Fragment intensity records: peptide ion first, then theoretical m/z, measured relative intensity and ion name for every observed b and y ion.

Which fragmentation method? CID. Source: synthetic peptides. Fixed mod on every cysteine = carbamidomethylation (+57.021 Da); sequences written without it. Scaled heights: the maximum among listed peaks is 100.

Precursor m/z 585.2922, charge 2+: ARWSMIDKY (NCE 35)
182.081 4 y1
228.146 3 b2
310.176 22 y2
414.225 1 b3
425.203 12 y3
430.708 2 b7++
471.723 1 y7++
494.755 6 b8++
501.257 5 b4
538.287 5 y4
632.297 20 b5
669.328 2 y5
745.381 85 b6
756.360 3 y6
860.408 100 b7
942.439 4 y7
988.503 20 b8

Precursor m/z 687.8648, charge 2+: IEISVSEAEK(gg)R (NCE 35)
243.134 22 b2
356.218 11 b3
417.257 25 y2
443.250 8 b4
466.743 5 y7++
510.259 5 y8++
542.318 17 b5
546.299 18 y3
566.801 60 y9++
600.809 8 b10++
617.337 37 y4
629.350 11 b6
631.323 31 y10++
746.379 15 y5
758.393 4 b7
829.430 5 b8
833.411 100 y6
932.480 19 y7
958.473 6 b9
1019.512 43 y8
1132.596 17 y9
1200.611 5 b10

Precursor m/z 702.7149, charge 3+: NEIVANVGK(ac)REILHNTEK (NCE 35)
244.093 8 b2
276.155 1 y2
314.656 1 y5++
357.177 16 b3
371.198 1 y6++
427.740 1 y7++
456.245 5 b4
484.264 2 b9++
491.246 3 y4
492.261 1 y8++
527.282 3 b5
562.315 3 b10++
570.312 3 y9++
626.836 21 b11++
628.305 8 y5
641.325 3 b6
655.365 3 y10++
683.378 6 b12++
683.875 44 y11++
733.410 3 y12++
740.394 4 b7
741.389 7 y6
790.431 14 y13++
797.415 2 b8
808.449 3 b14++
825.950 55 y14++
854.473 3 y7
865.471 2 b15++
875.484 100 y15++
915.995 7 b16++
932.026 82 y16++
967.521 2 b9
980.516 13 b17++
996.547 3 y17++

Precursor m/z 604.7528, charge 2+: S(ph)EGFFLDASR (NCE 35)
175.119 7 y1
262.151 6 y2
297.048 6 b2
333.188 12 y3
354.070 15 b3
428.222 13 y7++
448.215 47 y4
456.732 11 y8++
501.138 64 b4
521.254 7 y9++
561.299 77 y5
648.207 14 b5
708.367 100 y6
761.291 4 b6
855.436 21 y7
876.318 7 b7
912.457 18 y8
947.355 4 b8
1034.387 2 b9

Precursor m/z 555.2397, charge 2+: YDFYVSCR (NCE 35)
175.119 8 y1
261.129 6 y4++
279.098 40 b2
335.150 10 y2
342.660 3 y5++
416.195 17 y6++
422.182 84 y3
426.166 47 b3
473.708 5 y7++
521.250 100 y4
589.229 23 b4
684.313 57 y5
688.298 39 b5
775.330 7 b6
831.382 76 y6
935.360 5 b7
946.409 5 y7

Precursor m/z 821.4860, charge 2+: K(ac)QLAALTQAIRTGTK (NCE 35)
248.160 2 y2
299.171 25 b2
305.182 4 y3
373.730 1 y7++
384.734 1 b7++
406.230 16 y4
412.255 31 b3
437.759 3 y8++
483.293 12 b4
484.282 1 b9++
488.283 1 y9++
540.824 2 b10++
554.330 14 b5
562.331 58 y5
580.343 5 y11++
615.862 7 y12++
618.875 6 b11++
667.414 15 b6
669.399 5 b12++
672.404 24 y13++
675.415 31 y6
697.909 3 b13++
736.433 14 y14++
746.452 48 y7
748.433 9 b14++
768.461 9 b7
874.510 39 y8
896.520 7 b8
967.557 15 b9
975.558 100 y9
1080.641 12 b10
1088.642 75 y10
1159.679 87 y11
1230.716 65 y12
1236.742 30 b11
1337.790 8 b12
1343.801 52 y13
1394.811 8 b13
1471.859 1 y14
1495.859 7 b14

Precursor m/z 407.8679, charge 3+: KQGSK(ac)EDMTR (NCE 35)
157.595 2 b3++
175.119 13 y1
201.111 5 b4++
204.107 3 y3++
257.161 7 b2
261.621 14 y4++
276.167 37 y2
286.164 43 b5++
314.182 6 b3
326.142 7 y5++
350.685 100 b6++
401.214 63 b4
407.207 1 y3
454.711 15 y7++
473.719 26 b8++
483.221 24 y8++
522.234 100 y4
524.242 5 b9++
547.251 8 y9++
571.320 31 b5
651.277 50 y5
700.362 12 b6
815.389 2 b7